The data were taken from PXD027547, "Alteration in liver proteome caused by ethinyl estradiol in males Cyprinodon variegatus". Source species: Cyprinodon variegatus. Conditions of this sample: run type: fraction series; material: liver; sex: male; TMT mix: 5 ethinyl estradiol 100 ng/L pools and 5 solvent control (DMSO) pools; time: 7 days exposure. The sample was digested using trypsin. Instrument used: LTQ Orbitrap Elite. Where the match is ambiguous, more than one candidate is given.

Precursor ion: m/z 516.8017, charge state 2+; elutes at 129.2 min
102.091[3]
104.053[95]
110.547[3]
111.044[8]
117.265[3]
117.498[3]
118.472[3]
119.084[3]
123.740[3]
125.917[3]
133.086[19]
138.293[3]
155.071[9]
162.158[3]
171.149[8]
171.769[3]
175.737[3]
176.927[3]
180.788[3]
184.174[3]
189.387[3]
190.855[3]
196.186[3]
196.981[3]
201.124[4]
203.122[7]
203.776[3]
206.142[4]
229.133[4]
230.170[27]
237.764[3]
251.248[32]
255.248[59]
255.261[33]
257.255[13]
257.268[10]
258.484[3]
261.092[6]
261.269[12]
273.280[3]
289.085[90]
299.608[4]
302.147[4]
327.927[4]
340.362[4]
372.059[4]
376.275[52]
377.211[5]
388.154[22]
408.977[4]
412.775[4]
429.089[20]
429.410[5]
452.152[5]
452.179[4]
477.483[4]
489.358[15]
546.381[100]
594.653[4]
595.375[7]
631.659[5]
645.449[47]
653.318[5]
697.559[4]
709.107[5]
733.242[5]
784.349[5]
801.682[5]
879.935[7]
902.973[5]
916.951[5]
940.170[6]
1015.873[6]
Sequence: (ac)-M(ox)PTVGIK(tmt)
Confidence: 98%
Chemical formula: C43[13C]4H82N9[15N]O13S
Calculated mass: 1031.5888 Da
Precursor error: +0.0 ppm
Cleavages seen: 4 of 6
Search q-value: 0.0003
Neutral mass: 1031.589 Da
Order not fixed by the main ion series: M1-T3
Peak assignments: y1 376.275, y2 489.358, y3 546.381, y4 645.449, b3 388.154, immonium M 104.053, intact tag 230.170